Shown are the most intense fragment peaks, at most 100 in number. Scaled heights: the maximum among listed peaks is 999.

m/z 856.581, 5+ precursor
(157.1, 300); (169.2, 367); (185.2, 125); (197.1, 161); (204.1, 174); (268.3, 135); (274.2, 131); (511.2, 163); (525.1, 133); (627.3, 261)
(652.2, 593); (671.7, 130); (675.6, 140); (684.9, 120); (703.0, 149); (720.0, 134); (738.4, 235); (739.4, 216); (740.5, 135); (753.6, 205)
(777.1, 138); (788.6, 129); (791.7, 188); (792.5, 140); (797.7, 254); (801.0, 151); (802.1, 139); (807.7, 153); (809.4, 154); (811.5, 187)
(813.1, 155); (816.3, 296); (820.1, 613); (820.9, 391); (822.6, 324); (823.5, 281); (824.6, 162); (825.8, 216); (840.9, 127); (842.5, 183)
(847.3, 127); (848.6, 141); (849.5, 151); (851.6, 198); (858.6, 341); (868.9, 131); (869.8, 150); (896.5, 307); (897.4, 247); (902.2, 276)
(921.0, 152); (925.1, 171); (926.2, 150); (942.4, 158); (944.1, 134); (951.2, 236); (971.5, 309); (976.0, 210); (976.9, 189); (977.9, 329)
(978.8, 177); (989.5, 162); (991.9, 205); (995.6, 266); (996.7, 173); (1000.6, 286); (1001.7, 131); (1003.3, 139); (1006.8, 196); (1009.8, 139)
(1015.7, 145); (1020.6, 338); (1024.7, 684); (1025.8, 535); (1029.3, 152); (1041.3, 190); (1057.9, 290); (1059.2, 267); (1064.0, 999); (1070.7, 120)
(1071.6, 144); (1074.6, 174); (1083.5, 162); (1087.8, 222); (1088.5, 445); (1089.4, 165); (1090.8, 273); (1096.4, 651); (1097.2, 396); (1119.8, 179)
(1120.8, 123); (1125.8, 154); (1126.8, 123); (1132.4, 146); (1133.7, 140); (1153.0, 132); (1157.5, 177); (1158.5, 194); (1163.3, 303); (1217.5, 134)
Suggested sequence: AIPVAQDLNAPSDWDSRGKDSY(ph)ETSQLDDQSAETHSHK, very low; or AIPVAQDLNAPS(ph)DWDSRGKDSYETSQLDDQSAETHSHK, very low; or AIPVAQDLNAPSDWDS(ph)RGKDSYETSQLDDQSAETHSHK, very low
Marked peaks (top candidate): {"b2": 185.2, "y6": 738.4, "y7": 809.4, "y8": 896.5, "y9": 1024.7, "y9 M+1": 1025.8, "y27^3+": 1064.0, "b11": 1090.8, "y28^3+": 1096.4}

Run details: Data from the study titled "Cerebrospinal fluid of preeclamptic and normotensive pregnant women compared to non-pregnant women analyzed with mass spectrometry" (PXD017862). Sample origin: Homo sapiens. Recorded for this sample: material: cerebrospinal fluid. Protease used: trypsin. Instrument and fragmentation method: Orbitrap Fusion Lumos, HCD. Fragments were measured at unit resolution, so match them within 0.5 m/z.